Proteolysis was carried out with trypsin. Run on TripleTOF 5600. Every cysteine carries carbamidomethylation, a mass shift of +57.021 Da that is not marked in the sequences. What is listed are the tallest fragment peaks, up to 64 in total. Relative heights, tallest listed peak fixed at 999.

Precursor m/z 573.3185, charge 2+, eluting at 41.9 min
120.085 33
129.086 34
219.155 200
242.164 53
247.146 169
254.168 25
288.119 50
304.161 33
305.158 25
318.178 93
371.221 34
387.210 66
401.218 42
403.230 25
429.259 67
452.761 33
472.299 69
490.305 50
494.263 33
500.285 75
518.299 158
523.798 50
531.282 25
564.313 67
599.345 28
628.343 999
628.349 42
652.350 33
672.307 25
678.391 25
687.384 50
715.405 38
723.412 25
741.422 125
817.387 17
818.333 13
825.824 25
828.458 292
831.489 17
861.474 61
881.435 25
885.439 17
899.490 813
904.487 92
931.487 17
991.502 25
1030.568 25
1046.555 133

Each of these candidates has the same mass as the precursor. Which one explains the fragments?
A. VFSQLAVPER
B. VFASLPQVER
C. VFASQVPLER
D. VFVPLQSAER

Select B (VFASLPQVER). The b and y ion matches total 6 for A, 12 for B, 8 for C and 4 for D.

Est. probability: 0.99
Interpreted peaks:
* 247.146 = b_2
* 304.161 = y_2
* 318.178 = b_3
* 371.221 = y_6^2+
* 387.210 = b_4-H2O
* 403.230 = y_3
* 490.305 = a_5
* 500.285 = b_5-H2O
* 518.299 = b_5
* 531.282 = y_4
* 564.313 = prec-H2O^2+
* 628.343 = y_5
* 723.412 = y_6-H2O
* 741.422 = y_6
* 828.458 = y_7
* 899.490 = y_8
* 1046.555 = y_9